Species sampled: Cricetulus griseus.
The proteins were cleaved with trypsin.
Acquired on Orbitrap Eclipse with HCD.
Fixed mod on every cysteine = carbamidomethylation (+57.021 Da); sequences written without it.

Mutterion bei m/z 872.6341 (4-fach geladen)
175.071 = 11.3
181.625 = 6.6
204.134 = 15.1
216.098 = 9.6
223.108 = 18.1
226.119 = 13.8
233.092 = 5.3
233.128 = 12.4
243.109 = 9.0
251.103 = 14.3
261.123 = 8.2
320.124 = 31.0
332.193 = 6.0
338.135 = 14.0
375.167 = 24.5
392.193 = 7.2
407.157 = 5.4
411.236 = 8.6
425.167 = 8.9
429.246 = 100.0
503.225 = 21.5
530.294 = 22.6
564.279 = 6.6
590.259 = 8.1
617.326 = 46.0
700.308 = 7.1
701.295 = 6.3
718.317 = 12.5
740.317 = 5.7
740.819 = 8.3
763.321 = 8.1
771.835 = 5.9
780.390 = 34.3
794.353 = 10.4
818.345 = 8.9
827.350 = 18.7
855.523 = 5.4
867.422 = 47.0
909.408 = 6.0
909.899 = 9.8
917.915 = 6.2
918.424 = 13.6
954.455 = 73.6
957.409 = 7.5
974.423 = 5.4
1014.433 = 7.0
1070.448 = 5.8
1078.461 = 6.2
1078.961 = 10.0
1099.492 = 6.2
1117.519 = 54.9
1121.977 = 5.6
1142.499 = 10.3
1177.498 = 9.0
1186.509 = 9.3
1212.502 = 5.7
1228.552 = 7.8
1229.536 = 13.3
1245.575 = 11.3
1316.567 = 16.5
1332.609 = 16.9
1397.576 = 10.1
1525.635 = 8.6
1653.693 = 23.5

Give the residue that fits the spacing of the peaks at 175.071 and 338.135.
Gap 163.064: tyrosine (Y), residue mass 163.063.

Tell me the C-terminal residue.
K = lysine.

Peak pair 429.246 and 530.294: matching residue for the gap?
With a residue mass of 101.048, threonine (T) matches the gap of 101.048.

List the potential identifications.
SSYSSGYQSHQGQQQPYNQSQYSSYSTPQGK, probability 99%

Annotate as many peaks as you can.
175.071: b2
204.134: y2
216.098: int QS
223.108: int SY-28
226.119: int QP
233.092: int SY-18
233.128: int PY-28
243.109: int NQ
251.103: int SY
261.123: int PY
320.124: b3-18
332.193: y3
338.135: b3
375.167: int PYN
407.157: b4-18
411.236: y4-18
425.167: b4
429.246: y4
503.225: int QPYN
530.294: y5
590.259: int PYNQS
617.326: y6
718.317: int PYNQSQ
763.321: b14^2
780.390: y7
818.345: b15-18^2
827.350: b15^2
867.422: y8
909.408: y16-17^2
917.915: y16^2
954.455: y9
957.409: b17^2
1014.433: b18^2
1078.461: b19^2
1078.961: b19^2+i
1117.519: y10
1121.977: b20^2
1177.498: b21-17^2
1212.502: b11
1228.552: y11-17
1245.575: y11
1332.609: y12
1397.576: b13
1525.635: b14
1653.693: b15

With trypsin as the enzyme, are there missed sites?
There are none.